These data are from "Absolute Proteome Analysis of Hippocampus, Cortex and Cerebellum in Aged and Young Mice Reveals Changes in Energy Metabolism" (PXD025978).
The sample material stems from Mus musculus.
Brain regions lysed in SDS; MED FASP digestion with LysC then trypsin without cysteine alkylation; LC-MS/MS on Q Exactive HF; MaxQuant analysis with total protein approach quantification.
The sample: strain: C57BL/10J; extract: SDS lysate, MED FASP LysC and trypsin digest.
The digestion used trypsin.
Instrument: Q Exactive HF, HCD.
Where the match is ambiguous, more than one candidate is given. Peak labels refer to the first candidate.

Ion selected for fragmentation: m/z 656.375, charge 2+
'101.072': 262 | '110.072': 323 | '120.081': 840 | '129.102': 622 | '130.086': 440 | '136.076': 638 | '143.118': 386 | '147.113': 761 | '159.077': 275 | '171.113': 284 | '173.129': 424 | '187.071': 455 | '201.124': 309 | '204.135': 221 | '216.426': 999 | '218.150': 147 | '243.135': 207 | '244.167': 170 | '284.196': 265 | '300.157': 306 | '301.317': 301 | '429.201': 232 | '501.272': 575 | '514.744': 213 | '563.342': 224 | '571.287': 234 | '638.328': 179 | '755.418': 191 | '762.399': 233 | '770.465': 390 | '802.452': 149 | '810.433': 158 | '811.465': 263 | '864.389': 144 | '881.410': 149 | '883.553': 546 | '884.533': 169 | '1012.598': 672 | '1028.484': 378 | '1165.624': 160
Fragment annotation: y1 +K 147.113, y2 +A 218.150, y6 770.465, y7 +L 883.553, y8 +E 1012.598, y9++ +L 563.342, b2 +DA 187.071, b3 +L 300.157, b4 +E 429.201, b7 +LLR 811.465, b10 +PWA 1165.624, y1-H2O 129.102, y1-NH3 130.086, y2-NH3 201.124, a2 159.077
Candidate sequences: {"DALELLRPWAK": "99%"}
Elemental formula: C61H98N16O16
Monoisotopic mass: 1310.7347 Da
Matched intensity: 42%
Bonds covered: 7 of 10
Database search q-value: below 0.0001
Observed mass: 1310.735 Da
Residues the ladder does not order: D1-A2, L6-R7, P8-W9